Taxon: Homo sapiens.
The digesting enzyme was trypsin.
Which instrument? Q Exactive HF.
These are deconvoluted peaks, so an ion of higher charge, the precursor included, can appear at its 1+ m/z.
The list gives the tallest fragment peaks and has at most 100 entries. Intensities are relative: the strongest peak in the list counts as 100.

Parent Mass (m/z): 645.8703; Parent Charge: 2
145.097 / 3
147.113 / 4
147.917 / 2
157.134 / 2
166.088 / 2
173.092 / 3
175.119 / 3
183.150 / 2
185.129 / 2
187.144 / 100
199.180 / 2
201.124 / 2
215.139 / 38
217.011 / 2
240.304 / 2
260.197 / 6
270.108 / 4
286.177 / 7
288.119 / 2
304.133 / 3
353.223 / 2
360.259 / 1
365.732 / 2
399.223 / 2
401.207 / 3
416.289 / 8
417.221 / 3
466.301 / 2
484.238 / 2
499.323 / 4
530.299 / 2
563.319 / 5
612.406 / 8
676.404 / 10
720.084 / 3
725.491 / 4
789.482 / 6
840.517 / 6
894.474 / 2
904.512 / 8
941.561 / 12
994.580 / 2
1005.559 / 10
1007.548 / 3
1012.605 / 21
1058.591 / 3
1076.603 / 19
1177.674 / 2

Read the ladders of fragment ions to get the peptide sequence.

Precursor m/z = 645.8703, charge = 2+, neutral mass = 1289.726 Da.

The y-ion series, read from the C-terminus, with a start of 19.018 (water plus a proton):
y1 147.113: +128.095 = K
y2 260.197: +113.084 = L/I
y 416.289: +156.092 = a gap (could be R, or G + V, in either order)
y 563.319: +147.030 = M(+15.99)
y 676.404: +113.085 = L/I
y 789.482: +113.078 = L/I
y 904.512: +115.030 = D
y 1005.559: +101.047 = T
y 1076.603: +71.044 = A
Delta mass, final y ion to intact peptide (MH+): 214.13 = a gap (could be L/I + T, in either order)

Starting from a proton (1.007), the b series reads from the N-terminus:
b2 215.139: +214.132 = a gap (could be L/I + T, in either order)
b3 286.177: +71.038 = A

What the steps support is (214.132 Da)ATDLLM[Oxidation](156.092 Da)LK; they leave the rest open. L is written for L/I.

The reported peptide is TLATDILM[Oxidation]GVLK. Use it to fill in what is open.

214.132 Da is TL, whose residues add up to 214.132.
156.092 Da is GV, whose residues add up to 156.090.
Its calculated mass is 1289.726 Da, and the precursor gives 1289.726.

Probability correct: 0.99
What each peak is: y1 147.11, y2 260.20, y4 416.29, y5 563.32, y6 676.40, y7 789.48, y8 904.51, y9 1005.56, y10 1076.60, b2 215.14, b3 286.18, y5-64 499.32, y6-64 612.41, y7-64 725.49, y8-64 840.52, y9-64 941.56, y10-64 1012.61, y10-18 1058.59, y10-17(2+) 530.30, b5-18 484.24, a2 187.14, internal AT-28 145.10, internal LA-28 157.13, internal AT 173.09, internal LA 185.13, internal ATD-18 270.11, internal ATD 288.12, internal M[Oxidation]GV 304.13